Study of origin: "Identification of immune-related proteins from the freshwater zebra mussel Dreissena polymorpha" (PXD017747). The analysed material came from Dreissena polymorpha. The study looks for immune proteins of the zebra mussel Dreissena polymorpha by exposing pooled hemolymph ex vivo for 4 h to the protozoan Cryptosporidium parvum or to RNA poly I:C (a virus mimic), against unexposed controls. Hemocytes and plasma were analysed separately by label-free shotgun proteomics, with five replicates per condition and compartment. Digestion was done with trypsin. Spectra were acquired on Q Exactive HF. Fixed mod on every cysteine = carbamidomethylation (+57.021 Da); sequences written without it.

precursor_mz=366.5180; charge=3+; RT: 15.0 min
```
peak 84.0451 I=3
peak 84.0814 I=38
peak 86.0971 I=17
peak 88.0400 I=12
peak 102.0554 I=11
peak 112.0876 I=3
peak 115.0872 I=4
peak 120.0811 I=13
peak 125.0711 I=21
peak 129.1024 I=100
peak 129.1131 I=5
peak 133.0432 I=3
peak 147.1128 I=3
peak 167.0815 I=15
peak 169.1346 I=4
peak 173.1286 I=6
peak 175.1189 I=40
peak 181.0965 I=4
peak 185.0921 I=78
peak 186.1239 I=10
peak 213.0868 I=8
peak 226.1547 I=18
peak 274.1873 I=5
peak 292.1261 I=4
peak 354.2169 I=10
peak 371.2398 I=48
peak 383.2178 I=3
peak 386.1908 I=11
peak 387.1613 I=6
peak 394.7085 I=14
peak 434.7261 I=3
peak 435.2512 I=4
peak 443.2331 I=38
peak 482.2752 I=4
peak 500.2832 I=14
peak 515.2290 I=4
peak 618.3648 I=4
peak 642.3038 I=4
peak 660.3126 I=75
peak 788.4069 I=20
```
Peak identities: 175.1189 -> y1; 274.1873 -> y2; 371.2398 -> y3; 186.1239 -> y3++; 500.2832 -> y4; 660.3126 -> y5; 788.4069 -> y6; 394.7085 -> y6++; 443.2331 -> y7++; 213.0868 -> b2; 354.2169 -> y3-NH3; 482.2752 -> y4-H2O; 642.3038 -> y5-H2O; 386.1908 -> y6-NH3++; 292.1261 -> b3-H2O; 88.0400 -> a1; 185.0921 -> a2; 226.1547 -> internal-PK; 515.2290 -> internal-PKCE; 84.0451 -> Imm-E-H2O; 84.0814 -> Imm-K-NH3; 102.0554 -> Imm-E; 112.0876 -> Imm-R-NH3; 129.1131 -> Imm-R; 133.0432 -> Imm-C(cam)
Candidate sequences: {"DPPKCEPVR": "99%"}
Modified residues: only the fixed ones
Chemical formula: C46H76N14O15S
Explained intensity: 70%
Cleavages seen: 7 of 8
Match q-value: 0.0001
Stretches of unproven order: D1-P2